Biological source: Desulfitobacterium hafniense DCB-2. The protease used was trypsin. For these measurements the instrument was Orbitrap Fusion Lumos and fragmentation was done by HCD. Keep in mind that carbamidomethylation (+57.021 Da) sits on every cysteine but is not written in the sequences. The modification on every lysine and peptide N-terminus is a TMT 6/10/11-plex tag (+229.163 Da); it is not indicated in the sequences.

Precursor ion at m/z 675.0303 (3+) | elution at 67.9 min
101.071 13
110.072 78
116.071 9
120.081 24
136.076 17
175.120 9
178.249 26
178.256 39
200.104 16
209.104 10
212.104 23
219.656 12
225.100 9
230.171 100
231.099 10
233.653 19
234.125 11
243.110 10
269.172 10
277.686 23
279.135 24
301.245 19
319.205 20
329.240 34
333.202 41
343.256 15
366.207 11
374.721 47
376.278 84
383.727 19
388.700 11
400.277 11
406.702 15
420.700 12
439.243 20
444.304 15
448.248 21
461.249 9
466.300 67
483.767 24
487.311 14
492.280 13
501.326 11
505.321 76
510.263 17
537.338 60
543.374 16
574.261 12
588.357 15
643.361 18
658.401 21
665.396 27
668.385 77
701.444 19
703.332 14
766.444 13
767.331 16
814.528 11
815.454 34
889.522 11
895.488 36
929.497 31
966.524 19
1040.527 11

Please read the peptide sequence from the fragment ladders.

Precursor m/z 675.0303 at 3+ works out to 2022.069 Da neutral mass.

Take water plus a proton (19.018) as the start and read the y series from the C-terminus:
y1 376.278: +357.260 = K(+229.16)
y2 505.321: +129.043 = E
y3 668.385: +163.064 = Y
y4 815.454: +147.069 = F
y5 929.497: +114.043 = N
Step from the last y ion to MH+: 1093.58 = an unread stretch

Starting from a proton (1.007), the b series reads from the N-terminus:
b1 329.240: +328.233 = V with the terminal +229.16
b2 466.300: +137.060 = H
b3 537.338: +71.038 = A
b4 665.396: +128.058 = Q
b5 766.444: +101.048 = T
b6 895.488: +129.044 = maybe E
b7 966.524: +71.036 = A

Between the cleavages of b 966.524 and y 929.497, by the precursor mass: 128.06 = Q

Combined: VHAQT(129.044 Da)AQNFYEK. These steps give only the mass of each gap.

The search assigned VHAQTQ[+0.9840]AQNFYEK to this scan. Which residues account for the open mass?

The gap of 129.044 is Q[+0.9840], calculated 129.043.
Peptide mass: 2022.058 Da (calculated).

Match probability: 0.99
Explained peaks: 101.071 (immonium Q); 110.072 (immonium H); 120.081 (immonium F); 136.076 (immonium Y); 200.104 (internal-AQ); 209.104 (internal-HA); 230.171 (intact tag); 231.099 (internal-TQ[+0.9840]); 233.653 (b2^2); 243.110 (internal-QN); 269.172 (b3^2); 301.245 (a1); 329.240 (b1); 333.202 (b4^2); 374.721 (b5-H2O^2); 376.278 (y1); 383.727 (b5^2); 439.243 (b6-H2O^2); 448.248 (b6^2); 466.300 (b2); 483.767 (b7^2); 487.311 (y2-H2O); 505.321 (y2); 537.338 (b3); 665.396 (b4); 668.385 (y3); 766.444 (b5); 815.454 (y4); 895.488 (b6); 929.497 (y5); 966.524 (b7); 1040.527 (y6-NH3)